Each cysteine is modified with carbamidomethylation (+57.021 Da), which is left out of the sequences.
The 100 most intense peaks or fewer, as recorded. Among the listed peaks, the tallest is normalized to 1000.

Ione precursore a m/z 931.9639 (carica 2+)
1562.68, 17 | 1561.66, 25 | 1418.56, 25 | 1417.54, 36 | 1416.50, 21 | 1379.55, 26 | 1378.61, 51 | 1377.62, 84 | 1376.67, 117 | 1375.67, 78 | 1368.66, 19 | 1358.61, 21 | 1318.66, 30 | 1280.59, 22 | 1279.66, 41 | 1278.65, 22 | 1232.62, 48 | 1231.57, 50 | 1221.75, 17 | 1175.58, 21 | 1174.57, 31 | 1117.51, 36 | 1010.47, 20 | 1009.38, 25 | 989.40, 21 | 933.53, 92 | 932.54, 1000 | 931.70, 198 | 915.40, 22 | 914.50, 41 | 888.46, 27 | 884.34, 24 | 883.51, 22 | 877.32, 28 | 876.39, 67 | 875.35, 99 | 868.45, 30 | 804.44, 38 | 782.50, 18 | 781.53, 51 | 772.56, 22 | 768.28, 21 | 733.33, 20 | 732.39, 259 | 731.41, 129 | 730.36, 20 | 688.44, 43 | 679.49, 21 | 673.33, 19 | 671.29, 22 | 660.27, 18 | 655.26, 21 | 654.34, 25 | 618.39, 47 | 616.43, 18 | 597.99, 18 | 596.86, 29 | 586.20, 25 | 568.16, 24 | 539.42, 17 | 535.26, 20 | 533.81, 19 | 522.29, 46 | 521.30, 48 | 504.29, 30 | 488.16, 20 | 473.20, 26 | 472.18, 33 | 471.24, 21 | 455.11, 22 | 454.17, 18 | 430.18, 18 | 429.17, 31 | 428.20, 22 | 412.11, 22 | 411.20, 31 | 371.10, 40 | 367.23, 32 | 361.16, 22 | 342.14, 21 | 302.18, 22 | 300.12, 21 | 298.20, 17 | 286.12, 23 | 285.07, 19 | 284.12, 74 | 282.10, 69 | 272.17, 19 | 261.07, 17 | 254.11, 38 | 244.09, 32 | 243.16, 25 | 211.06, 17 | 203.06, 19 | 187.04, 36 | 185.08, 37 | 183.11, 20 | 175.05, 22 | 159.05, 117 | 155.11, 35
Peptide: DSVWGSGGGQQSVNHLVK(+8.01)
Est. probability: 0.99
Lower-ranked matches: n/a
Modified residues: a heavy SILAC label on K18
Calculated monoisotopic mass: 1861.9162 Da
Bond coverage: 13 of 17
Protein: Programmed cell death protein 4 (PDCD4, Q53EL6)
Residues: 312-329
Organism: Homo sapiens
Order not fixed by the main ion series: D1-S2, G9-Q11, S12-V13
Peak labels: 155.11 = y1 | 159.05 = W immonium | 175.05 = a2 | 185.08 = b2-18 | 203.06 = b2 | 254.11 = y2 | 284.12 = b3-18 | 302.18 = b3 | 367.23 = y3 | 488.16 = b4 | 504.29 = y4 | 616.43 = y12^2+ | 618.39 = y5 | 671.29 = b7-18 | 688.44 = y14^2+ | 781.53 = y15^2+ | 804.44 = y7 | 914.50 = y8-18 | 1117.51 = y10 | 1174.57 = y11 | 1175.58 = y11 isotope | 1231.57 = y12 | 1232.62 = y12 isotope | 1318.66 = y13 | 1358.61 = y14-17 | 1375.67 = y14 | 1561.66 = y15 | 1562.68 = y15 isotope

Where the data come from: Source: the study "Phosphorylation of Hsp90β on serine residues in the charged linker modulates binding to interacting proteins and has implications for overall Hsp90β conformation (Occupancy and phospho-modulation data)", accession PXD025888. Species: Homo sapiens. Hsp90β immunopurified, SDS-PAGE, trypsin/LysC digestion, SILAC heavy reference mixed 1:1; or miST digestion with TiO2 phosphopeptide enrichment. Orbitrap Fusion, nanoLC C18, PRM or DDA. Instrument: Orbitrap Fusion. MS2 resolution: low (0.5 m/z tolerance).